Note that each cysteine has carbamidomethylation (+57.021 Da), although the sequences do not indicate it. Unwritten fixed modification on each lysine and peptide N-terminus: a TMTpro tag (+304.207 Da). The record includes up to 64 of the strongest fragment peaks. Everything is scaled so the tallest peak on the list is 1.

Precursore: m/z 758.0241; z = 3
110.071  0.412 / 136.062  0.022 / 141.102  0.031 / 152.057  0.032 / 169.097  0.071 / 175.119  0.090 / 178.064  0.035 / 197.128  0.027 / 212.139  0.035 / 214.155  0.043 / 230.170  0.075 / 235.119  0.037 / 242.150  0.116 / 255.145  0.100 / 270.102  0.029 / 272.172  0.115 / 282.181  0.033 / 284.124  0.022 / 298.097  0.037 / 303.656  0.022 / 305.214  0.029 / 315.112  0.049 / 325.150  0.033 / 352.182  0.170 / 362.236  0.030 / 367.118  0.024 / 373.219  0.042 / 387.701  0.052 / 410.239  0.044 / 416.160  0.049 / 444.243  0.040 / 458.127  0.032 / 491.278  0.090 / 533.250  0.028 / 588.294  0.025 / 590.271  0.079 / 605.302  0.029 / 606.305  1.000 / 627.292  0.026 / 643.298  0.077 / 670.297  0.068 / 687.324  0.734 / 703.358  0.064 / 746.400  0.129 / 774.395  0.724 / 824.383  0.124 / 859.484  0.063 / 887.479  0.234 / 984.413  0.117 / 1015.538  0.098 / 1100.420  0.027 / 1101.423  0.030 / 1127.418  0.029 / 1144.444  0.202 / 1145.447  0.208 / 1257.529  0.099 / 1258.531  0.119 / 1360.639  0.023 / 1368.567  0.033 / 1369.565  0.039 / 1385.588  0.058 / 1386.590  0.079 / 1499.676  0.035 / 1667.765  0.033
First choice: GEDPALQICCHPGCTPR
Reliability: almost certain, 99%
Modified residues: only the fixed ones | Formula: C87[13C]7H151N27[15N]2O30S3 | Calculated mass: 2271.0519 Da | Mass error: -0.6 ppm | Explained intensity: 87% | Bonds covered: 16 of 16 | Protein match: Arylsulfatase A (ARSA, P15289) | Location: 480-496 | Organism: Homo sapiens | Measured neutral mass: 2271.050 Da | Residues whose order the peaks leave open: none
Fragment matches: {"606.305": "b3", "687.324": "y6", "774.395": "b5", "110.071": "imm. H", "887.479": "b6", "1145.447": "y9 13C", "1144.444": "y9", "746.400": "a5", "824.383": "y7", "1258.531": "y10 13C", "984.413": "y8", "242.150": "internal-LQ", "272.172": "y2", "255.145": "y2-NH3", "1257.529": "y10", "1015.538": "b7", "175.119": "y1", "491.278": "b2", "1386.590": "y11 13C", "590.271": "y5", "169.097": "internal-PA", "670.297": "y6-NH3", "703.358": "b4", "859.484": "a6", "1385.588": "y11", "416.160": "internal-PGCT", "315.112": "internal-PGC", "410.239": "internal-PALQ", "214.155": "internal-LQ-CO", "373.219": "y3", "1369.565": "y11-NH3 13C", "235.119": "internal-HP", "298.097": "internal-CH", "282.181": "internal-PAL", "1368.567": "y11-NH3", "458.127": "internal-CCH", "141.102": "internal-PA-CO", "362.236": "b1", "270.102": "internal-CH-CO", "305.214": "intact tag", "1127.418": "y9-NH3", "533.250": "y4", "588.294": "b3-H2O", "284.124": "internal-DPA"}

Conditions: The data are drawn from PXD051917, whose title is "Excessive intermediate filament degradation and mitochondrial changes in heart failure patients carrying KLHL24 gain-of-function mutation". The specimen is from Homo sapiens. Proteolytic enzyme: trypsin. The instrument was Orbitrap Exploris 480, and the fragmentation method was HCD.